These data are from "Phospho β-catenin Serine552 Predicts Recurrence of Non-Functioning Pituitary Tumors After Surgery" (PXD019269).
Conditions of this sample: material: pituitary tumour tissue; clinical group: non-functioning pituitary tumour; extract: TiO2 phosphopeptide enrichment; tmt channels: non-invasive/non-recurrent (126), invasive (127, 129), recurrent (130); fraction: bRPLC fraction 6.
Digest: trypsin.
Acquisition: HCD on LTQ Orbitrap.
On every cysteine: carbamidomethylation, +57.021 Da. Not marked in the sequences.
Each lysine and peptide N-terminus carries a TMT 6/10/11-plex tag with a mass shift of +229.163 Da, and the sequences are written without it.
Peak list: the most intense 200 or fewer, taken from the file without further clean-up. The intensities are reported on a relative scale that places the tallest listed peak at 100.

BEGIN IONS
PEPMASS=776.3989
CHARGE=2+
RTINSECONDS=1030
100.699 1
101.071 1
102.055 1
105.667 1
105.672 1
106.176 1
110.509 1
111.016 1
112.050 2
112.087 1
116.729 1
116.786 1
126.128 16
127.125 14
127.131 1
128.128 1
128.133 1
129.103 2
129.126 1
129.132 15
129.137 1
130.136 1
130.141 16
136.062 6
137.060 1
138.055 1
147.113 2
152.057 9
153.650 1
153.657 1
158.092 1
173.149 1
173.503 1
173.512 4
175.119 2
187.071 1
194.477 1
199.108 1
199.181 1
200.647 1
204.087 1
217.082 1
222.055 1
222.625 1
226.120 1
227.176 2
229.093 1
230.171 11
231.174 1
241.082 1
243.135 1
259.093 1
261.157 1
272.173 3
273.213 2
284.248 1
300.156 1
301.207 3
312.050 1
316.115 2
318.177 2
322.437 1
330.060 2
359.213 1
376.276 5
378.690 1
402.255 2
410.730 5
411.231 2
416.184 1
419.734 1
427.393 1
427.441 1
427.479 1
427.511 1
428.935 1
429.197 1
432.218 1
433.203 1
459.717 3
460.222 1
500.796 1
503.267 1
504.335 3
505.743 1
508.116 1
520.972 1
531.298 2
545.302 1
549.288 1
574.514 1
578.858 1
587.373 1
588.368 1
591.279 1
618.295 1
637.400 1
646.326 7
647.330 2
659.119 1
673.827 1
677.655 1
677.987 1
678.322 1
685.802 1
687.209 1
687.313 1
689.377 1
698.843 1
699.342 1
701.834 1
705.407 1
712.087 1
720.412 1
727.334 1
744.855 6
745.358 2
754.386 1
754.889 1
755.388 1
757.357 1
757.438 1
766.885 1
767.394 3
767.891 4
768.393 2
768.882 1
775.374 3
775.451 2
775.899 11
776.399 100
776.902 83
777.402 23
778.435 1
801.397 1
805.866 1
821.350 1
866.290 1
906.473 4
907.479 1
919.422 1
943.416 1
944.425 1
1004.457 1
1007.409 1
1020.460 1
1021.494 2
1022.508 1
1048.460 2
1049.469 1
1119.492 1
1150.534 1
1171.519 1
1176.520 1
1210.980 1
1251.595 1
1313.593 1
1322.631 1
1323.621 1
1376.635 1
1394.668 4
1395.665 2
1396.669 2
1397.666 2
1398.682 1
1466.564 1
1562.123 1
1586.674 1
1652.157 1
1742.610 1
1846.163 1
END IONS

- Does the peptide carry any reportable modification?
  No, none.

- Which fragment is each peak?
  376.276 [y1]; 504.335 [y2]; 720.412 [y4]; 906.473 [y6]; 1021.494 [y7]; 1150.534 [y8]; 1251.595 [y9]; 301.207 [b1]; 402.255 [b2]; 531.298 [b3]; 646.326 [b4]; 919.422 [b7]; 1048.460 [b8]; 1176.520 [b9]; 757.357 [b5-H2O]; 273.213 [a1]; 767.394 [precursor-H2O²⁺]; 767.891 [precursor-NH3²⁺]; 776.399 [precursor²⁺]; 101.071 [immonium Q]; 102.055 [immonium E]; 230.171 [tag ion]; 126.128 [reporter ion]; 127.125 [reporter ion]; 127.131 [reporter ion]; 128.128 [reporter ion]; 128.133 [reporter ion]; 129.126 [reporter ion]; 129.132 [reporter ion]; 129.137 [reporter ion]; 130.136 [reporter ion]; 130.141 [reporter ion]; 231.174 [tag ion M+1]; 647.330 [b4 M+1]; 768.393 [precursor-NH3²⁺ M+1]; 776.902 [precursor²⁺ M+1]; 777.402 [precursor²⁺ M+2]; 907.479 [y6 M+1]; 1049.469 [b8 M+1]

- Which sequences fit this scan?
  ATEDEGSEQK
How sure: secure

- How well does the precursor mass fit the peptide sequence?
  Since the calculated m/z is 776.3988, the error works out to +0.2 ppm.

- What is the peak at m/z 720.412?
  The peak at m/z 720.412 is the ion y4, which here means the last 4 residues (SEQK), charge 1+.